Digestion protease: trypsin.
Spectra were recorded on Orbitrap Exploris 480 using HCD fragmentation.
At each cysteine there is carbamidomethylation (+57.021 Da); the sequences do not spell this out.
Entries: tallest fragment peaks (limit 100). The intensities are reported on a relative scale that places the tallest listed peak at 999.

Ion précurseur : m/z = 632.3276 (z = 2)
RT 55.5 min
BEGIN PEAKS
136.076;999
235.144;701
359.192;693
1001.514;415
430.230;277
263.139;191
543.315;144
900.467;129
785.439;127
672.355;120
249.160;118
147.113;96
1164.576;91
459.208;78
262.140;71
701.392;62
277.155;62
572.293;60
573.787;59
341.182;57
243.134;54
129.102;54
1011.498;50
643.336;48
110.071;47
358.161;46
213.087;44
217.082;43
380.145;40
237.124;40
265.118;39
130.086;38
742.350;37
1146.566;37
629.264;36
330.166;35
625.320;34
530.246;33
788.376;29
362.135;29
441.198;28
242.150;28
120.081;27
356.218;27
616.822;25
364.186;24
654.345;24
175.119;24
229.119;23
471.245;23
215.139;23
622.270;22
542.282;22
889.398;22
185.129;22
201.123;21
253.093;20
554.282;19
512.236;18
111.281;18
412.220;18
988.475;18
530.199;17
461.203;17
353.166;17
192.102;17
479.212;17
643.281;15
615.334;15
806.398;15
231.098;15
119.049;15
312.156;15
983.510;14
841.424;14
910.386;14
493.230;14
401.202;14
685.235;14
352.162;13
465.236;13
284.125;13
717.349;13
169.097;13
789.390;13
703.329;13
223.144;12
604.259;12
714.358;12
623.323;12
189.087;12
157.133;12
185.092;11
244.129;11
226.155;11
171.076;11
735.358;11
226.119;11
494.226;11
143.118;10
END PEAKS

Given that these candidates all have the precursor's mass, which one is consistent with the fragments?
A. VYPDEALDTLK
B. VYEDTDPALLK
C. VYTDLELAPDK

Answer: C, VYTDLELAPDK.

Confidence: very high, 99%
Annotation:
ion	m/z
y1-H2O	129.102
y1-NH3	130.086
Y immonium	136.076
y1	147.113
internal-LA-CO	157.133
internal-AP	169.097
internal-PD-CO	185.092
internal-LA	185.129
internal-TD-CO	189.087
internal-DL-CO	201.123
internal-PD	213.087
internal-LE-CO	215.139
internal-TD	217.082
internal-DL	229.119
a2	235.144
internal-YT-CO	237.124
internal-LE	243.134
y2-H2O	244.129
y2	262.140
b2	263.139
internal-YT	265.118
internal-APD	284.125
internal-TDL-H2O	312.156
internal-TDL	330.166
y3-H2O	341.182
internal-LEL	356.218
internal-DLE	358.161
y3	359.192
internal-YTD-H2O	362.135
b3	364.186
internal-YTD	380.145
y4-H2O	412.220
y4	430.230
internal-TDLE	459.208
b4-H2O	461.203
internal-DLEL	471.245
b4	479.212
internal-YTDL	493.230
y5	543.315
y10-H2O²⁺	573.787
precursor-H2O²⁺	623.323
y6-H2O	654.345
y6	672.355
b6-H2O	703.329
y7	785.439
y8	900.467
y9-H2O	983.510
y9	1001.514
y10-H2O	1146.566
y10	1164.576